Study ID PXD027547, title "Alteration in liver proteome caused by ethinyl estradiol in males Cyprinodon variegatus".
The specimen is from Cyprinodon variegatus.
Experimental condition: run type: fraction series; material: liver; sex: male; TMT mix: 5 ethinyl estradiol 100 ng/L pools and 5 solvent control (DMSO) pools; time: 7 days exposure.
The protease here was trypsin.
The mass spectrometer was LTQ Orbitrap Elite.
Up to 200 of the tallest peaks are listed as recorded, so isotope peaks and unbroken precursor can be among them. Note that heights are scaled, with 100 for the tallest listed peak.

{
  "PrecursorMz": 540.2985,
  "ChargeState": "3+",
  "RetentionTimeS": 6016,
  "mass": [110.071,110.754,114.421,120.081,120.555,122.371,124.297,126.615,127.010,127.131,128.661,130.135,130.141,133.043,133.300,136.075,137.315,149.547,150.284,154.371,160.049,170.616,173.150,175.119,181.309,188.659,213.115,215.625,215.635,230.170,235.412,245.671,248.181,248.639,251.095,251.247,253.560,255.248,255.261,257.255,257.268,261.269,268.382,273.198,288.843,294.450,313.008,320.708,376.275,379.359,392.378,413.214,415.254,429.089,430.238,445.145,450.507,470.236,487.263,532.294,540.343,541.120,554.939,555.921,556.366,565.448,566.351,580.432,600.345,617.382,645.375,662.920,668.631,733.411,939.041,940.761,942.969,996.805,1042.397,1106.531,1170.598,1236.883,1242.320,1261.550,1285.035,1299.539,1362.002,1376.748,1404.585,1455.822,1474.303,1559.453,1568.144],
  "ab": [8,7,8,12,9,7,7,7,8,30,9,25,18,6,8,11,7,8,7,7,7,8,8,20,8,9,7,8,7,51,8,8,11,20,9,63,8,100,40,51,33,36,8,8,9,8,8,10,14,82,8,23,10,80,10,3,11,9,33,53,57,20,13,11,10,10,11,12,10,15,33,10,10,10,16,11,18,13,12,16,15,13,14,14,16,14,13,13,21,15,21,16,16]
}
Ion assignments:
- 532.29: b3
- 230.17: intact tag
- 487.26: y5
- 645.38: b4
- 127.13: reporter
- 130.14: reporter
- 413.21: y4-NH3
- 175.12: y1
- 130.14: reporter
- 617.38: a4
- 600.35: y6
- 430.24: y4
- 470.24: y5-NH3
- 215.63: y4^2
- 133.04: imm C(cam)
Candidate: (+229.16)-NTSIIC(+57.02)TIGPASR
Assignment confidence: probable
PTMs: a TMT 6/10/11-plex tag on the N-terminus and carbamidomethylation on C6
Elemental formula: C65[13C]4H120N19[15N]O22S
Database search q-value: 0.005
Precursor neutral mass: 1617.874 Da